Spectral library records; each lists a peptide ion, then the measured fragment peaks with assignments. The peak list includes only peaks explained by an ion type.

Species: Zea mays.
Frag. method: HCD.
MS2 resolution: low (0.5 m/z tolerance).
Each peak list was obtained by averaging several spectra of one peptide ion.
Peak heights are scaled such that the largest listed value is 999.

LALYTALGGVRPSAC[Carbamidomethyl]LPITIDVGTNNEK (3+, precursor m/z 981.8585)
136.01[341] = immonium Y;
185.18[342] = b2;
298.25[228] = b3;
633.48[206] = b6;
662.36[475] = y6;
746.68[449] = b7;
761.49[463] = y7;
876.54[480] = y8;
989.58[243] = y9;
1034.62[256] = b20²⁺;
1070.97[225] = y20²⁺;
1090.68[609] = y10;
1091.67[191] = y10+i;
1099.89[999] = y21²⁺;
1115.73[189] = b11;
1156.43[647] = y22²⁺;
1191.95[495] = y23²⁺;
1203.70[210] = y11;
1242.47[613] = y24²⁺;
1300.77[620] = y12;
1301.74[310] = y12+i;
1324.04[393] = y25²⁺;
1644.01[197] = b16
Certainty: near certain, 99%